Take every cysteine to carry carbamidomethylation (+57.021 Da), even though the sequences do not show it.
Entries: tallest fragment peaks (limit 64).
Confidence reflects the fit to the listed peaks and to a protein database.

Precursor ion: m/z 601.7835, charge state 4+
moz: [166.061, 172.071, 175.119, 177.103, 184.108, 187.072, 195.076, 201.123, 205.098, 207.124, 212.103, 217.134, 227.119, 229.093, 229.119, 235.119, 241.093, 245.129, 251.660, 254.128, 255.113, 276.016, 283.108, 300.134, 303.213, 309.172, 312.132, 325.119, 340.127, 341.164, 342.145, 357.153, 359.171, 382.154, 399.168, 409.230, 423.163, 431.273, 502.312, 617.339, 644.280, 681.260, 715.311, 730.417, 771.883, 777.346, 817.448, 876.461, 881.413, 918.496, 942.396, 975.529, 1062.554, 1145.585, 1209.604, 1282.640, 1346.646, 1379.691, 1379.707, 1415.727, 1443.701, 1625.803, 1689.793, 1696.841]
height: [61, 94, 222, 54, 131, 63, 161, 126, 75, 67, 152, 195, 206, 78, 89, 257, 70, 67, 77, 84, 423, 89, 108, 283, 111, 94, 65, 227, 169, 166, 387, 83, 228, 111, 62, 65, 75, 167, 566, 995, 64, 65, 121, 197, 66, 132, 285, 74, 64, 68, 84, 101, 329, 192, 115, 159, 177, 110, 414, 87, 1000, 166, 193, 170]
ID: NPFGGGNAM(+15.99)VPHM(+15.99)SGTSLDAQKR 99%
Monoisotopic mass: 2403.1060 Da | Precursor error: -0.4 ppm | Explained intensity: 76% | Residues the ladder does not order: N1-P2, G4-N7
Peak annotations:
1443.701	y13
617.339	y5
502.312	y4
1379.707	y13-CH4SO
342.145	b3-NH3
1062.554	y10
817.448	y7
235.119	internal PH
359.171	b3
175.119	y1
730.417	y6
217.134	internal PF-CO
1689.793	y15
1145.585	y11-CH4SO
1346.646	y12
1696.841	y16-CH4SO
431.273	y3
1625.803	y15-CH4SO
341.164	b3-H2O
195.076	b2-NH3
212.103	b2
184.108	a2
201.123	internal SL
715.311	b8
1209.604	y11
303.213	y2
382.154	internal PHM(+15.99)
975.529	y9
309.172	y5++
172.071	internal GN
229.119	internal LD
229.093	internal GGN
251.660	y4++
205.098	internal FG
918.496	y8
207.124	internal PH-CO
245.129	internal PF
771.883	y14++
409.230	y7++
644.280	b7
187.072	internal DA
399.168	b4-NH3
177.103	internal FG-CO

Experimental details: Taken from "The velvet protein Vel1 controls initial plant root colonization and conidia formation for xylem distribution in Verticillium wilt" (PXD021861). Biological source: Verticillium dahliae JR2. Proteins were proteolysed with trypsin. Recorded on Q Exactive HF. Multiply charged fragments may be listed at their singly charged m/z, since the data were charge-deconvoluted.